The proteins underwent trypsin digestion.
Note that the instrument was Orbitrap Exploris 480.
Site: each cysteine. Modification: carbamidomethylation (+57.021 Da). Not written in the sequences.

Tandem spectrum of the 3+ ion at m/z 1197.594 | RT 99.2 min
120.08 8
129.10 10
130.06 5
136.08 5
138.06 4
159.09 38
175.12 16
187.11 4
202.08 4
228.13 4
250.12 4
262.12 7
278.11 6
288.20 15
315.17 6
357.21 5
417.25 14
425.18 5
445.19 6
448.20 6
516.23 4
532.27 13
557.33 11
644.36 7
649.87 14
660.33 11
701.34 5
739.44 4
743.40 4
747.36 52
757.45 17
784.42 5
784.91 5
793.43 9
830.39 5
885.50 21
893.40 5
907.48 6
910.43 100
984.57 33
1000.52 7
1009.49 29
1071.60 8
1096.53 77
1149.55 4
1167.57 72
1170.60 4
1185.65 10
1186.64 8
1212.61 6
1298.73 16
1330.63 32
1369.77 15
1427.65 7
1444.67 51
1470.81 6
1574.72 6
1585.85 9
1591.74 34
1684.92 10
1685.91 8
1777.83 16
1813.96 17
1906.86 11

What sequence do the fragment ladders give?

The uncharged mass of the precursor at m/z 1197.594 (3+) is 3589.760 Da.

y ladder, starting at 19.018 for water plus a proton, read from the C-terminus:
y1 175.12: +156.10 = R
y2 288.20: +113.08 = L/I
y3 417.25: +129.05 = E
y4 532.27: +115.02 = D
y5 660.33: +128.06 = Q
y6 747.36: +87.03 = S
y7 910.43: +163.07 = Y
y8 1009.49: +99.06 = V
y9 1096.53: +87.04 = S
y10 1167.57: +71.04 = A
y11 1330.63: +163.06 = Y
y12 1444.67: +114.04 = N
y13 1591.74: +147.07 = F
y14 1777.83: +186.09 = W
y15 1906.86: +129.03 = E
The last y ion falls 1683.91 short of MH+, which corresponds to a gap of unknown composition

b series, reading in from the N-terminus, initial value a proton (1.007):
b(n) 357.21: +356.20 = a gap of unknown composition
b(n) 557.33: +200.12 = a gap consistent with L/I + S, or T + V
b(n) 644.36: +87.03 = S
b(n) 757.45: +113.09 = L/I
b(n) 885.50: +128.05 = Q
b(n) 984.57: +99.07 = V
b(n) 1071.60: +87.03 = S
b(n) 1185.65: +114.05 = N
b(n) 1298.73: +113.08 = L/I
b(n) 1369.77: +71.04 = A
b(n) 1470.81: +101.04 = T
b(n) 1585.85: +115.04 = D
b(n) 1684.92: +99.07 = V
b(n) 1813.96: +129.04 = E

So far the sequence reads <356.20><200.12>SLQVSNLATDVEWFNYASVYSQDELR, with masses in place of the unread parts. L = Leu or Ile.

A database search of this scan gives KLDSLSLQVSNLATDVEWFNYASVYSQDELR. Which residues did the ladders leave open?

- KLD: calculated 356.206, observed 356.20
- SL: calculated 200.116, observed 200.12
Calculated mass 3589.758 Da; observed 3589.760 Da.

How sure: 99%
What each peak is:
* 120.08 = immonium F
* 136.08 = immonium Y
* 159.09 = immonium W
* 175.12 = y1
* 187.11 = int(VS)
* 202.08 = int(SN)
* 228.13 = int(QV)
* 250.12 = int(NY-CO)
* 262.12 = int(FN)
* 278.11 = int(NY)
* 288.20 = y2
* 315.17 = int(QVS)
* 357.21 = b3
* 417.25 = y3
* 425.18 = int(FNY)
* 445.19 = int(TDVE)
* 448.20 = int(WFN)
* 532.27 = y4
* 557.33 = b5
* 644.36 = b6
* 649.87 = b12++
* 660.33 = y5
* 739.44 = b7-H2O
* 747.36 = y6
* 757.45 = b7
* 784.42 = b15-H2O++
* 784.91 = b15-NH3++
* 793.43 = b15++
* 885.50 = b8
* 893.40 = y7-NH3
* 907.48 = b17++
* 910.43 = y7
* 984.57 = b9
* 1000.52 = b18++
* 1009.49 = y8
* 1071.60 = b10
* 1096.53 = y9
* 1149.55 = y10-H2O
* 1167.57 = y10
* 1185.65 = b11
* 1212.61 = b21++
* 1298.73 = b12
* 1330.63 = y11
* 1369.77 = b13
* 1427.65 = y12-NH3
* 1444.67 = y12
* 1470.81 = b14
* 1574.72 = y13-NH3
* 1585.85 = b15
* 1591.74 = y13
* 1684.92 = b16
* 1777.83 = y14
* 1813.96 = b17
* 1906.86 = y15